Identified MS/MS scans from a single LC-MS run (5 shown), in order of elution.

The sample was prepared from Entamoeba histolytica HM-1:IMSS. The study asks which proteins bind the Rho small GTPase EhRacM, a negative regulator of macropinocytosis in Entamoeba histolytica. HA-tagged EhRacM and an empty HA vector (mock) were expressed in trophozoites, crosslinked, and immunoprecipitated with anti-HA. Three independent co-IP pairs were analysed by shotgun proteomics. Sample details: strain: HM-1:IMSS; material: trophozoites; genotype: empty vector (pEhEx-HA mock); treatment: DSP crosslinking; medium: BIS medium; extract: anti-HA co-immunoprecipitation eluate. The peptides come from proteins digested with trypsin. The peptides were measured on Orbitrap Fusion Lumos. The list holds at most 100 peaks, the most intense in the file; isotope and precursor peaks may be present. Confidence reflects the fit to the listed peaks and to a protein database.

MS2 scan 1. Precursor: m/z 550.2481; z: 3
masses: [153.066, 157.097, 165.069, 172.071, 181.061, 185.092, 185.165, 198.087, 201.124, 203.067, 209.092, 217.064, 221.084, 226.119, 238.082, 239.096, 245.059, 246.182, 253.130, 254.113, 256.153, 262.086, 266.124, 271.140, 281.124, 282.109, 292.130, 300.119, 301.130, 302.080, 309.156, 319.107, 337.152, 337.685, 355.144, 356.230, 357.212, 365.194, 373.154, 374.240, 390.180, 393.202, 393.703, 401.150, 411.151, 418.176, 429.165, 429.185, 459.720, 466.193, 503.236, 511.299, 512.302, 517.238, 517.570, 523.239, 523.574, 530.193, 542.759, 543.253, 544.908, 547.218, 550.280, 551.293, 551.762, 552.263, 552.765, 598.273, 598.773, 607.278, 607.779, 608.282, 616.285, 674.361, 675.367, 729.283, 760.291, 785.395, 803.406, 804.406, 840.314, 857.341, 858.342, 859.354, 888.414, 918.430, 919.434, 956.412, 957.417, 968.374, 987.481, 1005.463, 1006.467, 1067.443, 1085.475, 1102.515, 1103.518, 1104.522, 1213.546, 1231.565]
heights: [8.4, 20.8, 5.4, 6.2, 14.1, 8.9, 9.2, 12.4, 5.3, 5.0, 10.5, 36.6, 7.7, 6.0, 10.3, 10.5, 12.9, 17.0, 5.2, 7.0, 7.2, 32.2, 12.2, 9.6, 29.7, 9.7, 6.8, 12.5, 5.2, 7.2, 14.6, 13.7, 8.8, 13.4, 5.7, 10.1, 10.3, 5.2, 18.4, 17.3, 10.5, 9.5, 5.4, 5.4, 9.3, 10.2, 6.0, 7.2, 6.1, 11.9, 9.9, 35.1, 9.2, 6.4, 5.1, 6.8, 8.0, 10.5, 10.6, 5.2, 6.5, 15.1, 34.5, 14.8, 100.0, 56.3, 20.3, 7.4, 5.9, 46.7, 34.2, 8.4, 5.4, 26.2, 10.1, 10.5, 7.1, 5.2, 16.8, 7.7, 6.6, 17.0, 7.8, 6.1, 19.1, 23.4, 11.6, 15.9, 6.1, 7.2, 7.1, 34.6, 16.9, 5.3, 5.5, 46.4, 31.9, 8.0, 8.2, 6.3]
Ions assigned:
| m/z | ion |
|---|---|
| 246.182 | y(2) +VK |
| 374.240 | y(3) +Q |
| 511.299 | y(4) +H |
| 256.153 | y(4)²⁺ |
| 674.361 | y(5) +Y |
| 337.685 | y(5)²⁺ |
| 803.406 | y(6) +E |
| 918.430 | y(7) +D |
| 459.720 | y(7)²⁺ |
| 1005.463 | y(8) +S |
| 503.236 | y(8)²⁺ |
| 1102.515 | y(9) +P |
| 1231.565 | y(10) +E |
| 616.285 | y(10)²⁺ |
| 262.086 | b(2) +M(ox)N |
| 319.107 | b(3) +G |
| 418.176 | b(4) +V |
| 547.218 | b(5) +E |
| 356.230 | y(3)-H2O |
| 357.212 | y(3)-NH3 |
| 785.395 | y(6)-H2O |
| 393.202 | y(6)-H2O²⁺ |
| 542.759 | y(9)-H2O²⁺ |
| 543.253 | y(9)-NH3²⁺ |
| 1213.546 | y(10)-H2O |
| 607.278 | y(10)-H2O²⁺ |
| 198.087 | b(2)-CH4SO |
| 245.059 | b(2)-NH3 |
| 302.080 | b(3)-NH3 |
| 401.150 | b(4)-NH3 |
| 530.193 | b(5)-NH3 |
| 390.180 | a(4) |
| 157.097 | GV internal |
| 172.071 | NG internal |
| 185.092 | PS internal |
| 203.067 | SD internal |
| 266.124 | HQ internal |
| 271.140 | NGV internal |
| 282.109 | PSD-H2O internal |
| 300.119 | PSD internal |
| 301.130 | YH internal |
| 365.194 | HQV internal |
| 429.165 | EPSD internal |
| 729.283 | PSDEYH internal |
| 393.703 | y(6)-H2O²⁺ iso1 |
| 512.302 | y(4) iso1 |
| 607.779 | y(10)-H2O²⁺ iso1 |
| 608.282 | y(10)-H2O²⁺ iso2 |
| 675.367 | y(5) iso1 |
| 804.406 | y(6) iso1 |
| 919.434 | y(7) iso1 |
| 1006.467 | y(8) iso1 |
| 1103.518 | y(9) iso1 |
| 1104.522 | y(9) iso2 |
Peptide: M(ox)NGVEPSDEYHQVK (very high, 99%)
Modified residues: oxidation on M1

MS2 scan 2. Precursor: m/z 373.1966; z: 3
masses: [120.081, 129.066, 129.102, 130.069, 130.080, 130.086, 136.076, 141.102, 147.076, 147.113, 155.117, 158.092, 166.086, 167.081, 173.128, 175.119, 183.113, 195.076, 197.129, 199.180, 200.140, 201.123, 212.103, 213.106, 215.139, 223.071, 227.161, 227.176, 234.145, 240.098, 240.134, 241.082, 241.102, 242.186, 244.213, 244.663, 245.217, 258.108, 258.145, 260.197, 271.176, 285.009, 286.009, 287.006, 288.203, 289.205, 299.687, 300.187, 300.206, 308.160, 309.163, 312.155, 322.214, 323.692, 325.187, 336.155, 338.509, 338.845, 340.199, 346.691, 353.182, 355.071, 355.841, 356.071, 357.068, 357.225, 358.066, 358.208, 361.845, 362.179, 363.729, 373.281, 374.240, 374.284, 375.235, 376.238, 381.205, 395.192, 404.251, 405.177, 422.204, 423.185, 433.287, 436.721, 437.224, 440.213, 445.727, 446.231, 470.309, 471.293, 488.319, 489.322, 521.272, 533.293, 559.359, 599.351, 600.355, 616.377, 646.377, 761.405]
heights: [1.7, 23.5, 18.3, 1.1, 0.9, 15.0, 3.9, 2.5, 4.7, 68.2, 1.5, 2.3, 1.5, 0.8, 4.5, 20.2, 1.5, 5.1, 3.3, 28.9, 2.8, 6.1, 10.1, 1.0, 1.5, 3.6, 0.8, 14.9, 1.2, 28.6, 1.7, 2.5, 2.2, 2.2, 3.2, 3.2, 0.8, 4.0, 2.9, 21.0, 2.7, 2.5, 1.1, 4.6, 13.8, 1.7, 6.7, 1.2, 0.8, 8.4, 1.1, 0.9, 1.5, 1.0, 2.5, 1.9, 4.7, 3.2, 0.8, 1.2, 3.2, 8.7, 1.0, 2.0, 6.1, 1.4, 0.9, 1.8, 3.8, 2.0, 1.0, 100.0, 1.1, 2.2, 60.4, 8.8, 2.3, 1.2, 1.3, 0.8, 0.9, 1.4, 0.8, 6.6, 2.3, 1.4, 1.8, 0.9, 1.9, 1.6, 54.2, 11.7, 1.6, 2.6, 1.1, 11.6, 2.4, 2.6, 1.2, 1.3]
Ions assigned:
| m/z | ion |
|---|---|
| 147.113 | y(1) +K |
| 404.251 | y(3) +KE |
| 533.293 | y(4) +E |
| 646.377 | y(5) +I |
| 323.692 | y(5)²⁺ |
| 761.405 | y(6) +D |
| 381.205 | y(6)²⁺ |
| 445.727 | y(7)²⁺ +E |
| 129.102 | y(1)-H2O |
| 130.086 | y(1)-NH3 |
| 258.145 | y(2)-H2O |
| 436.721 | y(7)-H2O²⁺ |
| 200.140 | a(2) |
| 437.224 | y(7)-H2O²⁺ iso1 |
| 446.231 | y(7)²⁺ iso1 |
Peptide: NLEDIEKEK (very high, 99%)
Modified residues: none

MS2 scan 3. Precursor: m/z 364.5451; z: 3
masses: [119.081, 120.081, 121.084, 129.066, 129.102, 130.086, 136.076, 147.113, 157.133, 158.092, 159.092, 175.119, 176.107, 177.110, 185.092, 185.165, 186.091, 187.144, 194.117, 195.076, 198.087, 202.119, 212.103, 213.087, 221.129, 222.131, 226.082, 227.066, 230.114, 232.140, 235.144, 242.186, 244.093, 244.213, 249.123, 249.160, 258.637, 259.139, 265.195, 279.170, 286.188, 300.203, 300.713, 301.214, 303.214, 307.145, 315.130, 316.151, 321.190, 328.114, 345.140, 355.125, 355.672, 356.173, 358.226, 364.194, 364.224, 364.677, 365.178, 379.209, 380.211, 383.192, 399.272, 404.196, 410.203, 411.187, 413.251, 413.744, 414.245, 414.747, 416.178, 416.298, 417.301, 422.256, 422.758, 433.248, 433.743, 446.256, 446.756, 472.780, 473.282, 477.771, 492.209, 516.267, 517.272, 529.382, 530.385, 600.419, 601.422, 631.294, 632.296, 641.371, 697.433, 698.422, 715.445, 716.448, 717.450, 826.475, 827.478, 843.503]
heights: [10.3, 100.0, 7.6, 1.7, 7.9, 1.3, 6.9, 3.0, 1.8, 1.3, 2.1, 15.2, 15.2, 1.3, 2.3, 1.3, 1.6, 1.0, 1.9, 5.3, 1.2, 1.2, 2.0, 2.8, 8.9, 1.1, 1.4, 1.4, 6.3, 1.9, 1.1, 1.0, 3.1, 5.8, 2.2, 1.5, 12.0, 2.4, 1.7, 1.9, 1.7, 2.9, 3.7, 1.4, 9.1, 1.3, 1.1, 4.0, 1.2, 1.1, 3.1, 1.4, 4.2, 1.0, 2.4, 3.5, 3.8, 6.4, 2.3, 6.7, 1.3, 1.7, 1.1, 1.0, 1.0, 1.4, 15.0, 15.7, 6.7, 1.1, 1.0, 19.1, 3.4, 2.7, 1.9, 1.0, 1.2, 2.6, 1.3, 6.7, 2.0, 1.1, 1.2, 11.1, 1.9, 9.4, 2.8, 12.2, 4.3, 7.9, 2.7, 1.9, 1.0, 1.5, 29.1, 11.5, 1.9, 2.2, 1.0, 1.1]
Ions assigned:
| m/z | ion |
|---|---|
| 175.119 | y(1) +R |
| 303.214 | y(2) +K |
| 416.298 | y(3) +I |
| 529.382 | y(4) +I |
| 265.195 | y(4)²⁺ |
| 600.419 | y(5) +A |
| 300.713 | y(5)²⁺ |
| 715.445 | y(6) +D |
| 358.226 | y(6)²⁺ |
| 843.503 | y(7) +Q |
| 422.256 | y(7)²⁺ |
| 472.780 | y(8)²⁺ +T |
| 249.123 | b(2) +FT |
| 492.209 | b(4) +QD |
| 158.092 | y(1)-NH3 |
| 286.188 | y(2)-NH3 |
| 399.272 | y(3)-NH3 |
| 697.433 | y(6)-H2O |
| 698.422 | y(6)-NH3 |
| 826.475 | y(7)-NH3 |
| 413.251 | y(7)-H2O²⁺ |
| 413.744 | y(7)-NH3²⁺ |
| 221.129 | a(2) |
| 202.119 | TQ-CO internal |
| 212.103 | TQ-H2O internal |
| 230.114 | TQ internal |
| 242.186 | IK internal |
| 244.093 | QD internal |
| 315.130 | QDA internal |
| 345.140 | TQD internal |
| 416.178 | TQDA internal |
| 120.081 | Imm-F |
| 121.084 | Imm-F iso1 |
| 222.131 | a(2) iso1 |
| 301.214 | y(5)²⁺ iso1 |
| 414.245 | y(7)-NH3²⁺ iso1 |
| 414.747 | y(7)-NH3²⁺ iso2 |
| 417.301 | y(3) iso1 |
| 422.758 | y(7)²⁺ iso1 |
| 473.282 | y(8)²⁺ iso1 |
| 530.385 | y(4) iso1 |
| 601.422 | y(5) iso1 |
| 716.448 | y(6) iso1 |
| 717.450 | y(6) iso2 |
| 827.478 | y(7)-NH3 iso1 |
Peptide: FTQDAIIKR (very high, 99%)
Modified residues: none

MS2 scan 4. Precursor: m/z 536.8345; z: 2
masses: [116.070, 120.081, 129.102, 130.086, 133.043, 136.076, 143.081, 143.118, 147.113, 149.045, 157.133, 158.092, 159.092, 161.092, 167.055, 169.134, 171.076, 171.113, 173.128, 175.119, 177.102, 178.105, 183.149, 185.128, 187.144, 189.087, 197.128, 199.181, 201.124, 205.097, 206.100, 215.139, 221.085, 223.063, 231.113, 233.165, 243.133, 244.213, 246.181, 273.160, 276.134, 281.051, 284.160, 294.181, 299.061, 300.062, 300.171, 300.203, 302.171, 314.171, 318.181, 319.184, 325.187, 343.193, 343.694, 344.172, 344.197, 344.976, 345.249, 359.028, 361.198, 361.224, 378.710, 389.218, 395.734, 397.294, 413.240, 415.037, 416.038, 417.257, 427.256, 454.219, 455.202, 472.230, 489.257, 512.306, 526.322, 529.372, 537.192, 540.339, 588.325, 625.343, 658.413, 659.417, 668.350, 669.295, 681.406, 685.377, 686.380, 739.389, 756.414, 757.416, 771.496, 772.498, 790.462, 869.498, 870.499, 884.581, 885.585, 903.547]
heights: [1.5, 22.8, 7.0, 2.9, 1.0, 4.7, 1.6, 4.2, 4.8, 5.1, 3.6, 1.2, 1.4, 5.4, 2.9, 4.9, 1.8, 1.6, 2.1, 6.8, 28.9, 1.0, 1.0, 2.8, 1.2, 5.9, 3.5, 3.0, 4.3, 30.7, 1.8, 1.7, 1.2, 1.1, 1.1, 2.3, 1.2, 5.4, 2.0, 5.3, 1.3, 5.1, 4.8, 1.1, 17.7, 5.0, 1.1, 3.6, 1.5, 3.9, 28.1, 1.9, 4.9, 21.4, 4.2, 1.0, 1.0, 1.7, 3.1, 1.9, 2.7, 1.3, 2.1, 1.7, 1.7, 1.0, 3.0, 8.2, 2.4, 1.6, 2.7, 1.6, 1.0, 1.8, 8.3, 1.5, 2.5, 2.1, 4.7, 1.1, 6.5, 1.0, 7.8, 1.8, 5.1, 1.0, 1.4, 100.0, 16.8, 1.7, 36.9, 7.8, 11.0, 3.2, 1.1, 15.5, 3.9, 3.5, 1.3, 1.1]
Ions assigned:
| m/z | ion |
|---|---|
| 147.113 | y(1) +K |
| 246.181 | y(2) +V |
| 345.249 | y(3) +V |
| 529.372 | y(5) +AI |
| 658.413 | y(6) +E |
| 771.496 | y(7) +I |
| 884.581 | y(8) +I |
| 189.087 | b(2) +TS |
| 302.171 | b(3) +I |
| 129.102 | y(1)-H2O |
| 130.086 | y(1)-NH3 |
| 171.076 | b(2)-H2O |
| 284.160 | b(3)-H2O |
| 161.092 | a(2) |
| 659.417 | y(6) iso1 |
| 772.498 | y(7) iso1 |
| 885.585 | y(8) iso1 |
Peptide: TSIIEAIVVK (high, 90%)
Modified residues: none
Probable second peptide in the scan: GFLAPVQWR (2+, m/z 537.30): y(1) 175.119, b(2) 205.097, b(3) 318.181, y(2) 361.198, b(4) 389.218, y(3) 489.257, y(4) 588.325, y(5) 685.377, y(6) 756.414, y(7) 869.498

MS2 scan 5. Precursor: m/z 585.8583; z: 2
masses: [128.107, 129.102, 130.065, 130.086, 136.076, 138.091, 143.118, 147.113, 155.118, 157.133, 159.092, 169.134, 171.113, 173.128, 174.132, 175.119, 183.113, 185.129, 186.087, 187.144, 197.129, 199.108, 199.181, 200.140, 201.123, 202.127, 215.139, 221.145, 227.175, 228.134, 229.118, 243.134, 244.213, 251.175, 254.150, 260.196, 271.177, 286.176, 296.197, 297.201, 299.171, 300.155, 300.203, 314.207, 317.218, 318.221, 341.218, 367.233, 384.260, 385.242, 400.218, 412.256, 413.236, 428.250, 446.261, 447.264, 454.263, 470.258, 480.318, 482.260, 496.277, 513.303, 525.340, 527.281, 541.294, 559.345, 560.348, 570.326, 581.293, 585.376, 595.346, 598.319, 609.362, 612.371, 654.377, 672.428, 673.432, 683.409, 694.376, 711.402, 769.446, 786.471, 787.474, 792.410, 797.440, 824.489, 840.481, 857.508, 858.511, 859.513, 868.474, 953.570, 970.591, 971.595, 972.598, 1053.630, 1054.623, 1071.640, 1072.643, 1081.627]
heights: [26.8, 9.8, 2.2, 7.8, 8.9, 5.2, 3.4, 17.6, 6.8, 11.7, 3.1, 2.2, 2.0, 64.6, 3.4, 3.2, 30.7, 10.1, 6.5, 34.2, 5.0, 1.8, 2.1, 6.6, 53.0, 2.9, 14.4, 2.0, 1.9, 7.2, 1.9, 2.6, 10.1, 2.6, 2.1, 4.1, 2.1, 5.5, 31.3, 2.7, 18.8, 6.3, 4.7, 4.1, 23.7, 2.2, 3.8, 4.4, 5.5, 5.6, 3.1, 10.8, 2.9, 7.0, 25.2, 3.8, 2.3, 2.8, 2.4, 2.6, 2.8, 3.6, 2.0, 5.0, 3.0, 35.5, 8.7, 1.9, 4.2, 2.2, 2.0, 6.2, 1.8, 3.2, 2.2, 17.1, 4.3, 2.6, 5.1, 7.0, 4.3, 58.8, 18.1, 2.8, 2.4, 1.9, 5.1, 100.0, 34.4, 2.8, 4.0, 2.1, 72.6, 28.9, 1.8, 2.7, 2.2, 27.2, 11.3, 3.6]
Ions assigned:
| m/z | ion |
|---|---|
| 147.113 | y(1) +K |
| 260.196 | y(2) +I |
| 317.218 | y(3) +G |
| 446.261 | y(4) +E |
| 559.345 | y(5) +I |
| 672.428 | y(6) +I |
| 786.471 | y(7) +N |
| 857.508 | y(8) +A |
| 970.591 | y(9) +L |
| 1071.640 | y(10) +T |
| 201.123 | b(2) +VT |
| 314.207 | b(3) +L |
| 385.242 | b(4) +A |
| 612.371 | b(6) +NI |
| 129.102 | y(1)-H2O |
| 130.086 | y(1)-NH3 |
| 428.250 | y(4)-H2O |
| 769.446 | y(7)-NH3 |
| 840.481 | y(8)-NH3 |
| 953.570 | y(9)-NH3 |
| 1053.630 | y(10)-H2O |
| 183.113 | b(2)-H2O |
| 296.197 | b(3)-H2O |
| 367.233 | b(4)-H2O |
| 482.260 | b(5)-NH3 |
| 595.346 | b(6)-NH3 |
| 173.128 | a(2) |
| 143.118 | GI-CO internal |
| 157.133 | LA-CO internal |
| 171.113 | GI internal |
| 185.129 | LA internal |
| 186.087 | AN internal |
| 187.144 | TL-CO internal |
| 197.129 | TL-H2O internal |
| 199.181 | II-CO internal |
| 200.140 | NI-CO internal |
| 215.139 | TL internal |
| 227.175 | II internal |
| 228.134 | NI internal |
| 243.134 | IE internal |
| 286.176 | TLA internal |
| 299.171 | LAN internal |
| 300.155 | IEG internal |
| 341.218 | NII internal |
| 400.218 | TLAN internal |
| 412.256 | LANI internal |
| 413.236 | IIEG internal |
| 470.258 | NIIE internal |
| 174.132 | a(2) iso1 |
| 202.127 | b(2) iso1 |
| 297.201 | b(3)-H2O iso1 |
| 318.221 | y(3) iso1 |
| 447.264 | y(4) iso1 |
| 560.348 | y(5) iso1 |
| 673.432 | y(6) iso1 |
| 787.474 | y(7) iso1 |
| 858.511 | y(8) iso1 |
| 859.513 | y(8) iso2 |
| 971.595 | y(9) iso1 |
| 972.598 | y(9) iso2 |
| 1072.643 | y(10) iso1 |
Peptide: VTLANIIEGIK (very high, 99%)
Modified residues: none